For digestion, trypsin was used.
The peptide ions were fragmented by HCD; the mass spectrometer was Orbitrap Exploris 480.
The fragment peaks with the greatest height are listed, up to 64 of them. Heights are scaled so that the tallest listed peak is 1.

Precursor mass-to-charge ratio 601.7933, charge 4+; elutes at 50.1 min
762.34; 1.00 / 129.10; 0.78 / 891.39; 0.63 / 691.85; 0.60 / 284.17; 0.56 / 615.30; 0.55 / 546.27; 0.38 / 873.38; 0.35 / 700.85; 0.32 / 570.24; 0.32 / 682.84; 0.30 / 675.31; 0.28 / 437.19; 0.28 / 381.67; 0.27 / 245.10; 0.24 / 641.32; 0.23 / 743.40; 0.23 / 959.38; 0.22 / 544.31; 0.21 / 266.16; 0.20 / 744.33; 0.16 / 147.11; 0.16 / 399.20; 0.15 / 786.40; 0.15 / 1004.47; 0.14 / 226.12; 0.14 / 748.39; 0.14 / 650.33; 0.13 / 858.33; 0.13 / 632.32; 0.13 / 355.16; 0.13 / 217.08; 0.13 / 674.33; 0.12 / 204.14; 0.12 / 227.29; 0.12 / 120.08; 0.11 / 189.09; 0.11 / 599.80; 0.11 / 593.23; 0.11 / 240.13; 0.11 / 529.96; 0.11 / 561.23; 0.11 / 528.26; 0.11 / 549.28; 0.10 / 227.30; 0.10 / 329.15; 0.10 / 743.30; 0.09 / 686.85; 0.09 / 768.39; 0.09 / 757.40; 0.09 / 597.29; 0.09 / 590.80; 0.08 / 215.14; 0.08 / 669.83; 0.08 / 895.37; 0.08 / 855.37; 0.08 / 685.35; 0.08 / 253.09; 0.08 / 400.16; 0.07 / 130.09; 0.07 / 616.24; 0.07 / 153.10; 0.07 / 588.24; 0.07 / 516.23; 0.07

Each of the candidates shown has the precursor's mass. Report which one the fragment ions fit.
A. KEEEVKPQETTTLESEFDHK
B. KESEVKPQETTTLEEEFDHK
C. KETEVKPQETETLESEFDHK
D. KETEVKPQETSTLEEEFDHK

A; KEEEVKPQETTTLESEFDHK. The matched b and y ions number 18 for A, 5 for B, 12 for C and 5 for D.

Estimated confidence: confident
Annotated peaks: 120.08 Imm-F, 129.10 y1-H2O, 130.09 y1-NH3, 147.11 y1, 189.09 internal-ES-CO, 215.14 internal-TL, 217.08 internal-ES, 226.12 internal-PQ, 240.13 b2-H2O, 253.09 internal-DH, 266.16 y2-H2O, 284.17 y2, 329.15 y5-H2O++, 355.16 internal-PQE, 381.67 y6++, 399.20 y3, 400.16 internal-FDH, 437.19 y7-H2O++, 516.23 b4, 528.26 y4-H2O, 546.27 y4, 549.28 b9++, 590.80 b10-H2O++, 597.29 y15+++, 599.80 b10++, 615.30 b5, 641.32 b11-H2O++, 650.33 b11++, 675.31 y5, 691.85 b12-H2O++, 700.85 b12++, 743.40 b6, 744.33 y6-H2O, 748.39 b13-H2O++, 757.40 b13++, 762.34 y6, 873.38 y7-H2O, 891.39 y7, 1004.47 y8